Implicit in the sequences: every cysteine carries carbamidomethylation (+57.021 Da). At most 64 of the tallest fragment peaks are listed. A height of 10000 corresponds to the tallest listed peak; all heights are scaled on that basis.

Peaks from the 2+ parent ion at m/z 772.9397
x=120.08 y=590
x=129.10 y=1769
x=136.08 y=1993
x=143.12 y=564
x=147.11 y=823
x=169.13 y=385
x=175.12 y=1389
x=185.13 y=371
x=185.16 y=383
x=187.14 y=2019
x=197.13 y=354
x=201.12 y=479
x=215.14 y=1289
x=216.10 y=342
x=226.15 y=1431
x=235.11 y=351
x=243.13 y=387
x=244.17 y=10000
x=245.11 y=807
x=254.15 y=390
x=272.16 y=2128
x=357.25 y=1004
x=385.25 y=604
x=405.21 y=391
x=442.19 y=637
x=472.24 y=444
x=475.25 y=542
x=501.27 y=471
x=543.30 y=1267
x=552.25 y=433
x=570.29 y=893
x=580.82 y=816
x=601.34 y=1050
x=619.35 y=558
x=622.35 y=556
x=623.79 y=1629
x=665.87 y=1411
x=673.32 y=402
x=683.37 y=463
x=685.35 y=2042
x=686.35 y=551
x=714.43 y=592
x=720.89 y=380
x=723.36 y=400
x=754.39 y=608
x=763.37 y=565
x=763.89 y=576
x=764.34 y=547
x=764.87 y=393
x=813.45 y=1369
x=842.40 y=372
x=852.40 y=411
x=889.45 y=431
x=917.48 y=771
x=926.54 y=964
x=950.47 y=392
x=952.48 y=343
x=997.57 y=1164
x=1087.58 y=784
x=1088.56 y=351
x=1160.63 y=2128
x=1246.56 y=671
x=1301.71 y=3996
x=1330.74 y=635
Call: TIGIYAIKPSAADPK
Confidence: 99%
Modifications: none
Monoisotopic mass: 1543.8610 Da
Mass error: +2.5 ppm
Matched intensity: 68%
Marked peaks: 147.11 is y1 | 244.17 is y2 | 501.27 is y5 | 685.35 is y7 | 813.45 is y8 | 926.54 is y9 | 997.57 is y10 | 1160.63 is y11 | 580.82 is y11^2+ | 1330.74 is y13 | 665.87 is y13^2+ | 215.14 is b2 | 272.16 is b3 | 385.25 is b4 | 619.35 is b6 | 1301.71 is b13 | 129.10 is y1-H2O | 226.15 is y2-H2O | 570.29 is y6-H2O | 197.13 is b2-H2O | 254.15 is b3-H2O | 601.34 is b6-H2O | 714.43 is b7-H2O | 187.14 is a2 | 357.25 is a4 | 185.13 is int(AI) | 235.11 is int(YA) | 405.21 is int(GIYA) | 136.08 is imm(Y)

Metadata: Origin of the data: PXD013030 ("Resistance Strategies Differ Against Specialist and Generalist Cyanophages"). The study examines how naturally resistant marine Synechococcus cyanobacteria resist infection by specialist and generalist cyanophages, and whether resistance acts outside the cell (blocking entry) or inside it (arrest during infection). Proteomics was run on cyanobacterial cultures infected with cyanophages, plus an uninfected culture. Recorded for this sample: organism: Synechococcus; treatment: cyanophage infection. Enzymatic digestion was performed using trypsin. Instrument: Q Exactive, HCD.